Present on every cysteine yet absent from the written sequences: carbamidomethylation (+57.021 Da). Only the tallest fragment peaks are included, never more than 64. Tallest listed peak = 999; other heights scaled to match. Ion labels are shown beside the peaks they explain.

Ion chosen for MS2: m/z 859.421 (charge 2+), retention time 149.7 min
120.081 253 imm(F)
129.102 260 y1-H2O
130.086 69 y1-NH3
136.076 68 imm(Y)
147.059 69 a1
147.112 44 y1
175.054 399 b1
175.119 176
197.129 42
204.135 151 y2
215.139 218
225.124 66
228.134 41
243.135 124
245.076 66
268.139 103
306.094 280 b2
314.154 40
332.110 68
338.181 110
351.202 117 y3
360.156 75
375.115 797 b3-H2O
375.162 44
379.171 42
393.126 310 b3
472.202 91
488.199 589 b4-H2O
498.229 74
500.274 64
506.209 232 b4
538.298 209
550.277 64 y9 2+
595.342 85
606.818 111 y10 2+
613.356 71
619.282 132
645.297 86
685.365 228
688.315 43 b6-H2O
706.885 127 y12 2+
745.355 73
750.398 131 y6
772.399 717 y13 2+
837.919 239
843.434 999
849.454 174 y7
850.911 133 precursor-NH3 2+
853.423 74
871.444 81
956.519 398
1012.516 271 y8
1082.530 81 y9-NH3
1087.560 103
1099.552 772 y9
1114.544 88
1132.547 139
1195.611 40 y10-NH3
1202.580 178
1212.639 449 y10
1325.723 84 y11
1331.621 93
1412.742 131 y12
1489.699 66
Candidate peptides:
1) (carb)-MMSLLSYVNREFGK: 0.90
Modified residues: carbamylation on the N-terminus | Monoisotopic mass: 1716.8327 Da | Bond coverage: 11 of 13 | Precursor neutral mass: 1716.827 Da | Order taken from the database: N9-E11

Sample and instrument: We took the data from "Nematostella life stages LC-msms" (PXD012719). Derived from Nematostella vectensis. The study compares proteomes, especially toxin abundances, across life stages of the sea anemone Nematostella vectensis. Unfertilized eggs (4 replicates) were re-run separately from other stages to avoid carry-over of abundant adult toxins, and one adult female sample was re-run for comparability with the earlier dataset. Proteins were cut into peptides with trypsin. Instrument = Q Exactive; fragmentation = HCD.